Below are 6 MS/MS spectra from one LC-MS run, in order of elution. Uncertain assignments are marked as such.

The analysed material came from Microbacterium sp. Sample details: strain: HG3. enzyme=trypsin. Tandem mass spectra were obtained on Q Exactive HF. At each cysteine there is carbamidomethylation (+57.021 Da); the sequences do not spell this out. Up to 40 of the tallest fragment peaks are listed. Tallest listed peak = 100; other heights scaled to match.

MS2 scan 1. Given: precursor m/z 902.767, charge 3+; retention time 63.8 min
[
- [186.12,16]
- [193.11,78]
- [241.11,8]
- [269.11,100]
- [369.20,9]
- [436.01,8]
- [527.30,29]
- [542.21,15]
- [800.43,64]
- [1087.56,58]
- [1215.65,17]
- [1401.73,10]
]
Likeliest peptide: HMGTDWTFDVDGKKWTPQEISAR picked at isotope +1
Chance of being right: 0.60
Assignments:
800.43  y7
1087.56  y9
1215.65  y10
269.11  b2
542.21  b5
241.11  a2
186.12  GK internal

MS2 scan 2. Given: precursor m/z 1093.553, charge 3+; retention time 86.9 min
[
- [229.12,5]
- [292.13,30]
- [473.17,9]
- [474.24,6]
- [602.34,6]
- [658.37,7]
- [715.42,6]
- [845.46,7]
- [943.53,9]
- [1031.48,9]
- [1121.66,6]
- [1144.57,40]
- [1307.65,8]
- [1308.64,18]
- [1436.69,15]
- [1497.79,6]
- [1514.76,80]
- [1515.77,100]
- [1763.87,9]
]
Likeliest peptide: KSTLEVEDEIYQVEVPMEDVVEIKNGQR picked at isotope +2
Chance of being right: 0.80
Also possible: KSTLEVEDEIYQ(deam)VEVPMEDVVEIKNGQR picked at isotope +1 (0.10)
Assignments, assuming the first:
474.24  y4
602.34  y5
715.42  y6
943.53  y8
1514.76  y13
658.37  b6
1031.48  b9
1144.57  b10
1307.65  b11
229.12  EV internal
292.13  YQ internal
473.17  PMED internal
1515.77  y13 M+1

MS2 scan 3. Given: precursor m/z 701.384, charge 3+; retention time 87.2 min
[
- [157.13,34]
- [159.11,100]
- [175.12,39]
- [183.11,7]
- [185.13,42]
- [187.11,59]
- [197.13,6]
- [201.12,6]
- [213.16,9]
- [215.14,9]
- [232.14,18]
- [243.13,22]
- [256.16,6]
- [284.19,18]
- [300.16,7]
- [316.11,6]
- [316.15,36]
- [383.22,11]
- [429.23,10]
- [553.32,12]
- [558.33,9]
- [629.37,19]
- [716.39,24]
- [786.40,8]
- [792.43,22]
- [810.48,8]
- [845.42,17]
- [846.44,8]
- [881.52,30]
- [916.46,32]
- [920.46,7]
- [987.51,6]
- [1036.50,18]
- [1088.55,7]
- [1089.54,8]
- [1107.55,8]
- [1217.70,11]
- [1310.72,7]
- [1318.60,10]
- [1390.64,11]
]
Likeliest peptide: IALRQEVALADEYANLVGR picked at isotope +1
Chance of being right: 0.99
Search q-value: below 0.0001
Assignments:
175.12  y1
232.14  y2
558.33  y5
629.37  y6
792.43  y7
1036.50  y9
1107.55  y10
185.13  b2
810.48  b7
881.52  b8
1089.54  y10-H2O
157.13  a2
256.16  ALA internal
284.19  VAL internal
300.16  EVA internal
316.11  ADE internal

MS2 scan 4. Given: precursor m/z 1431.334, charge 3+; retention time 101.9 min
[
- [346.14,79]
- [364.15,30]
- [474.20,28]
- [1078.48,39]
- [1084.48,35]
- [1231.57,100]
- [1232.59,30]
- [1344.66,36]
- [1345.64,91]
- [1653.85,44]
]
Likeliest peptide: DFTQPGGPQSYIYDASM(ox)NYQAQGTPLVIFGGKEYGSGSSR picked at isotope +2
Chance of being right: 0.50
Assignments:
1231.57  y12
1344.66  y13
1653.85  y16
364.15  b3
346.14  b3-H2O
474.20  b4-H2O

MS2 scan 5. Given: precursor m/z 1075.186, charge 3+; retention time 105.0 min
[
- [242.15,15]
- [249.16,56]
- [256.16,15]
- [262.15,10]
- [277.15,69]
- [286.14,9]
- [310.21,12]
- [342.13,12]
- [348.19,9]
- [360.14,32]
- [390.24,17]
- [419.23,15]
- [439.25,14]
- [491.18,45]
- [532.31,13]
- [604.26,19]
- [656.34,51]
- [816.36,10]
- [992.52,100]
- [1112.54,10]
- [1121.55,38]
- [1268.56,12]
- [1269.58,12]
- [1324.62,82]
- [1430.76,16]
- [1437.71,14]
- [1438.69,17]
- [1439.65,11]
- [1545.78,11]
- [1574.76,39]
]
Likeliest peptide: LYLAAVGEGSWDSEAVHLPDQDAAFEYLR picked at isotope +1
Chance of being right: 0.90
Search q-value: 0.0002
Assignments:
1112.54  y9
1324.62  y11
1437.71  y12
1574.76  y13
277.15  b2
390.24  b3
532.31  b5
249.16  a2
242.15  AAV internal
256.16  LAA internal
286.14  VGE internal
348.19  YLA internal
419.23  YLAA internal

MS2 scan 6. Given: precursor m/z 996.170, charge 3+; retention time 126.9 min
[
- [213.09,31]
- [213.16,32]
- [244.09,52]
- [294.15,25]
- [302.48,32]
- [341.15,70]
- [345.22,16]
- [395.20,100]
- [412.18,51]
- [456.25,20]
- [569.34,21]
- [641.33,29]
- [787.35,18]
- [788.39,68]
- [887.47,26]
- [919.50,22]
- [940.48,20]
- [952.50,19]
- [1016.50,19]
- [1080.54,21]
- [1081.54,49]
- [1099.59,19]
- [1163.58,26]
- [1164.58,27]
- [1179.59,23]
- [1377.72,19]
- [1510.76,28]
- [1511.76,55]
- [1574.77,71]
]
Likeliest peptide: LVDQLGADQASVLTPDQAFEVFFVTM(ox)K picked at isotope +1
Chance of being right: 0.90
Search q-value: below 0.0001
Assignments:
294.15  y2
395.20  y3
641.33  y5
788.39  y6
887.47  y7
1016.50  y8
1163.58  y9
1574.77  y13
213.16  b2
456.25  b4
569.34  b5
940.48  b9
1099.59  y9-CH4SO
1510.76  y13-CH4SO
1080.54  b11-H2O
1179.59  b12-H2O
213.09  PD internal
244.09  DQ internal
341.15  PDQ internal
412.18  PDQA internal
1081.54  b11-H2O M+1
1164.58  y9 M+1
1511.76  y13-CH4SO M+1